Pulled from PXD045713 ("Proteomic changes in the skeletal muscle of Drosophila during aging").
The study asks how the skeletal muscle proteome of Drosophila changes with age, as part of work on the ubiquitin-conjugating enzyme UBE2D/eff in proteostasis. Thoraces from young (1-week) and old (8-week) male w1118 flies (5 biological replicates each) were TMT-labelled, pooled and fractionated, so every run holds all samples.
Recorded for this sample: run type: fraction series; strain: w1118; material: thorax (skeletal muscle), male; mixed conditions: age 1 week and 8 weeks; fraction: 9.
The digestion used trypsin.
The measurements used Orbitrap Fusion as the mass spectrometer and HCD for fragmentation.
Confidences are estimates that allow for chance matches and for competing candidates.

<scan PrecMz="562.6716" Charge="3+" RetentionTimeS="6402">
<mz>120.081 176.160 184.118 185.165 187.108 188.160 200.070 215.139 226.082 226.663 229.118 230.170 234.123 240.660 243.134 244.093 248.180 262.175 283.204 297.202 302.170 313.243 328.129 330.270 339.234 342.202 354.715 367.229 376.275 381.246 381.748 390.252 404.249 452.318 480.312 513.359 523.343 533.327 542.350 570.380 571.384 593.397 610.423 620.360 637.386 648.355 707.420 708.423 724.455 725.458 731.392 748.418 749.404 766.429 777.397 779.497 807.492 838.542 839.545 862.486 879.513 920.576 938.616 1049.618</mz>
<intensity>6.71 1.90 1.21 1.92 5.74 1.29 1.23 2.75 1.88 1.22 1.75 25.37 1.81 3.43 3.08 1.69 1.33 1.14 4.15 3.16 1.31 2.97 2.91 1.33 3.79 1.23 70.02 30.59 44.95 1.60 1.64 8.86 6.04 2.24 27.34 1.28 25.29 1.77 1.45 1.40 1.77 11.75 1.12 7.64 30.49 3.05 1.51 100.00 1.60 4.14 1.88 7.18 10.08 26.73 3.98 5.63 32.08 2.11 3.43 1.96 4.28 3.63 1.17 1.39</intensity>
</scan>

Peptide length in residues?
Residues: 10.

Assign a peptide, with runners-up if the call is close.
[TMT6plex]-HLLDVIENFK[TMT6plex]
How sure: very high

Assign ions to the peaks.
imm. F 120.081; b1++ 184.118; internal-IE-CO 215.139; internal-EN-H2O 226.082; internal-LD 229.118; whole tag 230.170; b2++ 240.660; internal-IE 243.134; internal-EN 244.093; y2++ 262.175; b3++ 297.202; a1+ 339.234; internal-LLD 342.202; b4++ 354.715; b1+ 367.229; y1+ 376.275; b5++ 404.249; a2+ 452.318; b2+ 480.312; y2+ 523.343; b3+ 593.397; y3-NH3+ 620.360; y3+ 637.386; b4+ 708.423; y4-H2O+ 748.418; y4-NH3+ 749.404; y4+ 766.429; a5+ 779.497; b5+ 807.492; y5-NH3+ 862.486; y5+ 879.513; b6+ 920.576; b7+ 1049.618

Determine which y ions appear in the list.
y1, y2, y3, y4 and y5.

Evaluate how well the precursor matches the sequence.
By calculation the m/z is 562.6712, which means an error of +0.7 ppm.